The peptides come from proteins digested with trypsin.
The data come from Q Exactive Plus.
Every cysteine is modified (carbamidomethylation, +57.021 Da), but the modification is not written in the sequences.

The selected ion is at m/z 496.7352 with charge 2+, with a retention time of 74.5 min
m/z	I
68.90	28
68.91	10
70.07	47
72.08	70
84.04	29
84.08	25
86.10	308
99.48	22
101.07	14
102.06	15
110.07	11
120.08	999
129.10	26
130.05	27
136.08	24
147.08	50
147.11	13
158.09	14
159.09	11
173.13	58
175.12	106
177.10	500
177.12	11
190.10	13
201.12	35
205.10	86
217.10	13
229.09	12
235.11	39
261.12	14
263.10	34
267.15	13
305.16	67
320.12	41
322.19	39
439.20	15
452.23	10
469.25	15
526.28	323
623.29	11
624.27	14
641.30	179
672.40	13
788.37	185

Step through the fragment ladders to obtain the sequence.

The precursor at m/z 496.7352 with charge 2+ has a neutral mass of 991.456 Da.

The y ions, taken from the C-terminus, build up from water plus a proton (19.018):
y1 175.12: +156.10 = R
y2 322.19: +147.07 = F
y3 469.25: +147.06 = F
y4 526.28: +57.03 = G
y5 641.30: +115.02 = D
y6 788.37: +147.07 = F
Step from the final y ion to the whole peptide (MH+): 204.09 = maybe F + G; order not shown

Partial sequence: (204.09 Da)FDGFFR.

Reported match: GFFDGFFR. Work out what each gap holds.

The gap of 204.09 is GF, calculated 204.090.
Its calculated mass is 991.455 Da, and the precursor gives 991.456.

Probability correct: 99%
Labelled peaks:
120.08: immonium F
158.09: y1-NH3
175.12: y1
177.10: a2
205.10: b2
235.11: int(FD-CO)
263.10: int(FD)
305.16: y2-NH3
320.12: int(FDG)
322.19: y2
452.23: y3-NH3
469.25: y3
526.28: y4
623.29: y5-H2O
641.30: y5
788.37: y6